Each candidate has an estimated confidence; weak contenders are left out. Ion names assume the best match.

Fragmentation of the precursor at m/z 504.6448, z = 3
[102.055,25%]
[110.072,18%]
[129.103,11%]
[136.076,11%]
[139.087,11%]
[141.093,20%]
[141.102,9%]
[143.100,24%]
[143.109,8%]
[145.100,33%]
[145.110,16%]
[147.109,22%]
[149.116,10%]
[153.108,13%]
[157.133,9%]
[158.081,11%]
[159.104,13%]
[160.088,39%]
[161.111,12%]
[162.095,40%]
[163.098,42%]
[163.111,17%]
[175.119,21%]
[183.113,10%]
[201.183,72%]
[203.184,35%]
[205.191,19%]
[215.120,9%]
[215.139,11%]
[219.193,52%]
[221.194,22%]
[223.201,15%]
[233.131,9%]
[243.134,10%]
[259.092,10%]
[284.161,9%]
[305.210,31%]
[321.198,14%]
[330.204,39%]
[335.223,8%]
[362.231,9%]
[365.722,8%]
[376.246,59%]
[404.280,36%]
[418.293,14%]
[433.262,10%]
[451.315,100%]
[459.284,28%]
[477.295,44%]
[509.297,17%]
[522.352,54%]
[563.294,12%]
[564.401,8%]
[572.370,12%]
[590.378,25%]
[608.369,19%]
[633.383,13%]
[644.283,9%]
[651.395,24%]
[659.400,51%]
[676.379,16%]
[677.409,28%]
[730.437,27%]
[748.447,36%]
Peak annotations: [(451.315, "y1 +K(itraq8)"), (522.352, "y2 +A"), (651.395, "y3 +E"), (376.246, "b1 +(itraq8)-A"), (477.295, "b2 +T"), (590.378, "b3 +I"), (677.409, "b4 +S"), (748.447, "b5 +A"), (633.383, "y3-H2O"), (459.284, "b2-H2O"), (572.370, "b3-H2O"), (659.400, "b4-H2O"), (730.437, "b5-H2O"), (102.055, "imm. E"), (305.210, "whole tag")]
Match: (itraq8)-ATISALEAK(itraq8)
Assignment confidence: 99%
Monoisotopic mass: 1510.9180 Da
Precursor mass error: -3.6 ppm
Intensity explained: 38%
Bond coverage: 8 of 8
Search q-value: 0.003
Protein's organism: Homo sapiens

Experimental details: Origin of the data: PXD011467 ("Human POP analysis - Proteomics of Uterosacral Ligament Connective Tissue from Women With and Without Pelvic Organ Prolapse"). The origin of the sample is Homo sapiens. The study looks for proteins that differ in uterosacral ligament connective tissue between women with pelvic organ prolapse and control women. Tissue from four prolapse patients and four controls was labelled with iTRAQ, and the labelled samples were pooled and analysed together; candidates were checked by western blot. Sample conditions: material: uterosacral ligament connective tissue. The proteins underwent trypsin digestion. The instrument used was Q Exactive.